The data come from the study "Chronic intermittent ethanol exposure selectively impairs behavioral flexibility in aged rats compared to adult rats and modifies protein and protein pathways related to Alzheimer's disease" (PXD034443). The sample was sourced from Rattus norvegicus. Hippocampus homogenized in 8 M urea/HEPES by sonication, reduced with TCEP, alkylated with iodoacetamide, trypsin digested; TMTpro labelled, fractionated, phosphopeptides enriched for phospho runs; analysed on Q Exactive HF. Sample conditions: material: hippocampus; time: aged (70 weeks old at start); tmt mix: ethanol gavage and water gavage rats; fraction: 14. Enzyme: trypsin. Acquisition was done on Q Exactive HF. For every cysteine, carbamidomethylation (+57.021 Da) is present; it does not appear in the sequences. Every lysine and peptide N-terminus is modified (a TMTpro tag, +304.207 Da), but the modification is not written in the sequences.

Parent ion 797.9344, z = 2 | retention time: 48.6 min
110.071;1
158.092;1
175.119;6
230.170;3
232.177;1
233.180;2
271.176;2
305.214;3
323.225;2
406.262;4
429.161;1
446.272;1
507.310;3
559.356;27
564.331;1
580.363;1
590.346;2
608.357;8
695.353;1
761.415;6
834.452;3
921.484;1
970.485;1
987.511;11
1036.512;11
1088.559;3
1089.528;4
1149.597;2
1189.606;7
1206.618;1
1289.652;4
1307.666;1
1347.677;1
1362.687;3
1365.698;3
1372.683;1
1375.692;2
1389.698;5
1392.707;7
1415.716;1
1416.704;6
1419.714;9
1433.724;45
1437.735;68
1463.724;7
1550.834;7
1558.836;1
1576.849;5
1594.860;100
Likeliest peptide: TTTPESDLGTLR [0.99]
Modified residues: only the fixed ones | Formula: C61[13C]7H116N16[15N]2O25 | Error: +0.5 ppm | Intensity explained: 53% | From protein: Teneurin transmembrane protein 3 (Tenm3, A0ABK0M886) | Protein positions: 2573-2584 | Organism: Rattus norvegicus | Precursor neutral mass: 1593.854 Da | Order not shown by the fragments: P4-E5
What each peak is:
ion	m/z
precursor	1594.860
y5	559.356
b7	1036.512
y9	987.511
b3	608.357
y11	1189.606
y7	761.415
y1	175.119
b1	406.262
b10-H2O	1289.652
tag ion	305.214
y10	1088.559
b5	834.452
b2	507.310
y2-NH3	271.176
b8	1149.597
b3-H2O	590.346
int. PESD	429.161
a3	580.363
y4	446.272
b6	921.484
y9-NH3	970.485
b9	1206.618
b10	1307.666
y1-NH3	158.092